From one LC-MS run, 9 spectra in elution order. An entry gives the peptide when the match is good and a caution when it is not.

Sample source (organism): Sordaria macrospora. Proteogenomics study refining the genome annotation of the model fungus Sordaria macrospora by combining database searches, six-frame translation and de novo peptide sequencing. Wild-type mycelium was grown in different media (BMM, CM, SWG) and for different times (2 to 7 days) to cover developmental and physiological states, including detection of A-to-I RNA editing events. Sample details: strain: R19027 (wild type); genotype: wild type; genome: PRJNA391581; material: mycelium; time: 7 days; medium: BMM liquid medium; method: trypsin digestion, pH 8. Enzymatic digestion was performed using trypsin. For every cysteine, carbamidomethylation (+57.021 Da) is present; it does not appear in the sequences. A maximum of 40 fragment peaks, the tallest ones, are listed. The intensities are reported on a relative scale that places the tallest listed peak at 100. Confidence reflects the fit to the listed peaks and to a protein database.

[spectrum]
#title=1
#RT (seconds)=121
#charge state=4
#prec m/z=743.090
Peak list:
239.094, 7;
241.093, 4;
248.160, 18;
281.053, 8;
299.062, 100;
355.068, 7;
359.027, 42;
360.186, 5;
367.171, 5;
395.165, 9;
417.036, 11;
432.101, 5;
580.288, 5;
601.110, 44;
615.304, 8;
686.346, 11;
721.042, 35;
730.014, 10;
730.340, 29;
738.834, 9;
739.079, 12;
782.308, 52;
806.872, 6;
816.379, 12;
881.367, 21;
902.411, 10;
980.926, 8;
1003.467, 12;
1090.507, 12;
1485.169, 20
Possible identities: {"DAAHSNADVKDNTPAKDESTSEAHTETK": "90%"}
Calculated mass: 2968.3282 Da; Bonds covered: 10 of 27
Explained peaks: 782.308 b8+, 881.367 b9+, 1485.169 precursor++, 248.160 y2+, 1003.467 y9+, 739.079 precursor-NH3++++ 13C, 1090.507 y10+, 686.346 y6+, 902.411 y8+, 730.014 y20+++, 395.165 b4+, 738.834 precursor-NH3++++, 615.304 y5+, 980.926 y18++, 806.872 y15-H2O++, 367.171 a4+

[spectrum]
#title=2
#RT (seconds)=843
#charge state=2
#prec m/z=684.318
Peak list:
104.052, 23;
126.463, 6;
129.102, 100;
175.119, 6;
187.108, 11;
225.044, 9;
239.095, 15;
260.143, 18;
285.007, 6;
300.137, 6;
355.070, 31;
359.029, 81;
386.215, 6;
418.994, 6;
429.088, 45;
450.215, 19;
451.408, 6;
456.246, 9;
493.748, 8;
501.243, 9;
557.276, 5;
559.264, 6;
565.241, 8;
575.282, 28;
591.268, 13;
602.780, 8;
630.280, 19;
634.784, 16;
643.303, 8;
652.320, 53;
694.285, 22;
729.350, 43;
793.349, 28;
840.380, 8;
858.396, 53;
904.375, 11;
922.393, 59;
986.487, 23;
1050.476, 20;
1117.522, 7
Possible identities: {"VSMKEVEDQM[Oxidation]R": "99%"}
Calculated mass: 1366.6221 Da; Bonds covered: 9 of 10
Explained peaks: 922.393 y7+, 858.396 y7-CH4SO+, 652.320 precursor-CH4SO++, 729.350 y6-CH4SO+, 793.349 y6+, 575.282 b5+, 104.052 immonium M, 986.487 y8-CH4SO+, 694.285 y5+, 1050.476 y8+, 450.215 y3+, 630.280 y5-CH4SO+, 634.784 y10++, 591.268 y9++, 904.375 y7-H2O+, 187.108 b2+, 501.243 y4-CH4SO+, 565.241 y4+, 300.137 b3-H2O+, 175.119 y1+, 386.215 y3-CH4SO+, 557.276 b5-H2O+

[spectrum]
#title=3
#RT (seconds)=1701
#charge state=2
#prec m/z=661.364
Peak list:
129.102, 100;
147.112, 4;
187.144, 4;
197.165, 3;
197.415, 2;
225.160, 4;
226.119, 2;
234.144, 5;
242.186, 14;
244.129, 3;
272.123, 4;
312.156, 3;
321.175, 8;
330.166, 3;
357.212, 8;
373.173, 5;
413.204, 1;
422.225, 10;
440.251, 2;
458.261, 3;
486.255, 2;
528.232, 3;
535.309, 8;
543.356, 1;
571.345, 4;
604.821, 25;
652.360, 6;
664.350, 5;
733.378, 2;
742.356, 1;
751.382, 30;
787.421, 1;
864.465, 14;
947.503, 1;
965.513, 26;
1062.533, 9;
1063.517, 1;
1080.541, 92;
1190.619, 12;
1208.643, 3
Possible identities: {"KLTSPFSWLSR": "40%", "LRKNNTGYDIK": "15%"}
Different peptides fit this precursor.
Explained peaks under the best match: 1080.541 y9+, 242.186 b2+, 1062.533 y9-H2O+, 652.360 precursor-H2O++, 225.160 b2-NH3+, 947.503 b8+, 1063.517 y9-NH3+

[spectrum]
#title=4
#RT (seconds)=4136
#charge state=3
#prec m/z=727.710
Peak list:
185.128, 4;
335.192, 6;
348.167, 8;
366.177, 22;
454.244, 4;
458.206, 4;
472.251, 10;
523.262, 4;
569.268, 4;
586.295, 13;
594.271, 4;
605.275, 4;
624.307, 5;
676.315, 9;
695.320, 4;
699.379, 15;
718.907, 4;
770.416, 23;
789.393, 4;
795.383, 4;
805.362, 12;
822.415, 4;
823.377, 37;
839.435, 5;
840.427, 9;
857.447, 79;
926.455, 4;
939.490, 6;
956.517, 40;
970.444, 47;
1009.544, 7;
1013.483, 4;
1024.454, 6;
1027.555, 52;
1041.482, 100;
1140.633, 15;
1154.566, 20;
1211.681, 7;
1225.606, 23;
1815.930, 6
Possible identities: {"DLHPMTQFAIAVSALNHTSK": "99%"}
Calculated mass: 2180.1048 Da; Bonds covered: 14 of 19
Explained peaks: 1041.482 b9+, 857.447 y8+, 1027.555 y10+, 970.444 b8+, 956.517 y9+, 823.377 b7+, 1225.606 b11+, 770.416 y7+, 366.177 b3+, 1154.566 b10+, 699.379 y6+, 1140.633 y11+, 586.295 y5+, 805.362 b7-H2O+, 472.251 y4+, 676.315 internal-PMTQFA, 840.427 y8-NH3+, 348.167 b6++, 1009.544 y10-H2O+, 1211.681 y12+, 939.490 y9-NH3+, 1815.930 y17+, 335.192 y3+, 1024.454 b9-NH3+, 839.435 y8-H2O+, 695.320 b6+, 185.128 internal-AI, 594.271 b5+, 458.206 internal-PMTQ, 454.244 y4-H2O+, 569.268 y5-NH3+, 795.383 a7+, 1013.483 a9+, 605.275 internal-PMTQF

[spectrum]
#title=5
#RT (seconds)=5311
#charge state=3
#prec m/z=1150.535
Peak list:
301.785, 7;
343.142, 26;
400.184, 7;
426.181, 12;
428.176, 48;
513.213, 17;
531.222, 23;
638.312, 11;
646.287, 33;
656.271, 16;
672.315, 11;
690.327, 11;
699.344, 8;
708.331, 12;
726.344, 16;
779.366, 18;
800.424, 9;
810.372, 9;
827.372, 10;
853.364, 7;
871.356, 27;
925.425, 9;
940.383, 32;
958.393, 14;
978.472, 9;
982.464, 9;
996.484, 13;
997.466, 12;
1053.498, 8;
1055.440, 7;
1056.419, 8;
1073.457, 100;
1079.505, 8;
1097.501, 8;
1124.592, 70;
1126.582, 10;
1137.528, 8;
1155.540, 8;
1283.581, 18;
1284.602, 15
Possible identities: {"YFATTAAAQATGPLMGAATEAGNPIPSGGEPMNTSP": "60%"}
Explained peaks: 1073.457 y11+, 428.176 internal-PSGGE, 646.287 y6+, 871.356 y9-H2O+, 343.142 internal-PMN, 531.222 y5-H2O+, 1283.581 y13+, 779.366 b8-H2O+, 726.344 b7+, 958.393 y10-H2O+, 996.484 b10+, 708.331 b7-H2O+, 978.472 b10-H2O+, 925.425 b9+, 1079.505 b11-H2O+, 1137.528 b12-NH3+, 1056.419 y11-NH3+, 1055.440 y11-H2O+, 400.184 y4-H2O+

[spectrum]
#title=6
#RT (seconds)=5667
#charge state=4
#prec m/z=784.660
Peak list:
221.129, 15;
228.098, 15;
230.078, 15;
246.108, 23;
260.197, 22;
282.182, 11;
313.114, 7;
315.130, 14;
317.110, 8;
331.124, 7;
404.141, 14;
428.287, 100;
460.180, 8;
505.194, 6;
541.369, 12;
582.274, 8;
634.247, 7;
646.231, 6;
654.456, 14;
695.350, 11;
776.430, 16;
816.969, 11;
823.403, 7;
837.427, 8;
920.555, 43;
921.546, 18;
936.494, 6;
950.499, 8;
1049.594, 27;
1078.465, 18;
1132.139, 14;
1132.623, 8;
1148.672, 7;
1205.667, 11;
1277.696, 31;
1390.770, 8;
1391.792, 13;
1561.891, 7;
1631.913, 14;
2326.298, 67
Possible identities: {"SASSNDTFPTVM[Oxidation]HIAAVLEVEHELLPALK": "90%"}
Calculated mass: 3134.5958 Da; Bonds covered: 12 of 28
Explained peaks: 428.287 y4+, 2326.298 y21+, 920.555 y8+, 1277.696 y11+, 1049.594 y9+, 246.108 b3+, 260.197 y2+, 230.078 internal-ND, 228.098 b3-H2O+, 654.456 y6+, 404.141 internal-SSND, 1631.913 y15+, 315.130 b4-H2O+, 541.369 y5+, 695.350 internal-PTVM[Oxidation]HI, 282.182 internal-LPA, 1390.770 y12+, 317.110 internal-SND, 313.114 internal-NDT-H2O, 1148.672 y10+, 331.124 internal-NDT, 646.231 b7-NH3+

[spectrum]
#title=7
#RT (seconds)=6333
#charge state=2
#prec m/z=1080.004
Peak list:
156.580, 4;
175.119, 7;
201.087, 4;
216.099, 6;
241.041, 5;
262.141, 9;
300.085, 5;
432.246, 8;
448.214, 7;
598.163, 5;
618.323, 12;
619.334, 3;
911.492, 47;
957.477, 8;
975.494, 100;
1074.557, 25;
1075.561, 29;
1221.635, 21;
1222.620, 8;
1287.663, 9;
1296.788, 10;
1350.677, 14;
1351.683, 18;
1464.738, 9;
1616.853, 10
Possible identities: {"DDSYNTLEFVPM[Oxidation]LWGIDK": "90%"}
Calculated mass: 2157.9929 Da; Bonds covered: 7 of 17
Explained peaks: 975.494 y8+, 1075.561 y9+ 13C, 1074.557 y9+, 1221.635 y10+, 1351.683 y11+ 13C, 1350.677 y11+, 618.323 y5+, 262.141 y2+, 432.246 y4+, 957.477 y8-H2O+, 216.099 internal-NT, 300.085 b3-H2O+

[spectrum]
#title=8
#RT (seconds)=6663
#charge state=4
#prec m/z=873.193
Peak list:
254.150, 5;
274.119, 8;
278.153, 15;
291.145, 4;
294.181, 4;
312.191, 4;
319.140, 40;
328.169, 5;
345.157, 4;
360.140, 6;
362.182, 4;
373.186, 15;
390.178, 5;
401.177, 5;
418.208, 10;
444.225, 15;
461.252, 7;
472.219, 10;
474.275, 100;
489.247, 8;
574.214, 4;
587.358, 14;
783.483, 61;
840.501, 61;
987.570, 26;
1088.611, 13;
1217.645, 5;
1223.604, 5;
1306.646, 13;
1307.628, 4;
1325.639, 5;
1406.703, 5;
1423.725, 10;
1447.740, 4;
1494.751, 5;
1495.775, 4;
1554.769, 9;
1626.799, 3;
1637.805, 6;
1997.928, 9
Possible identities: {"GNFVAPTLLTDVNHTMTVMTEETFGPVIPVMK": "90%"}
Calculated mass: 3488.7394 Da; Bonds covered: 12 of 31
Explained peaks: 474.275 y4+, 783.483 y7+, 840.501 y8+, 319.140 b3+, 987.570 y9+, 278.153 y2+, 587.358 y5+, 1088.611 y10+, 418.208 b4+, 472.219 b5-NH3+, 489.247 b5+, 461.252 a5+, 360.140 internal-TEE, 1325.639 b24++, 254.150 internal-GPV, 401.177 b4-NH3+, 328.169 internal-PVM, 1217.645 y11+, 294.181 y5++, 312.191 internal-PTL, 1447.740 y13+, 291.145 a3+

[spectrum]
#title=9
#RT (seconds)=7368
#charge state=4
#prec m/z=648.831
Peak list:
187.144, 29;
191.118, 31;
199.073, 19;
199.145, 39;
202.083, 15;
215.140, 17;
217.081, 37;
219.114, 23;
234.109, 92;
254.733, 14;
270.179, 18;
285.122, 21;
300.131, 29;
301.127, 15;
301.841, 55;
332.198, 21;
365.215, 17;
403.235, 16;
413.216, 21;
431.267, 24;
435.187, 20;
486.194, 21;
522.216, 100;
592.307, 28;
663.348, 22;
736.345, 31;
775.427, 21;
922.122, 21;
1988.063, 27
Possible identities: {"VVAFLASEDGGWVNGQIITISGGSSQ": "60%"}
Explained peaks: 522.216 y6+, 234.109 y2+, 199.145 b2+, 217.081 y2-NH3+, 736.345 y8+, 191.118 internal-AF-CO, 300.131 internal-NGQ, 187.144 internal-IT-CO, 431.267 internal-VAFL, 219.114 internal-AF, 413.216 internal-NGQI, 332.198 internal-AFL, 435.187 y5+, 270.179 b3+, 215.140 internal-IT, 403.235 internal-AFLA, 202.083 internal-SGG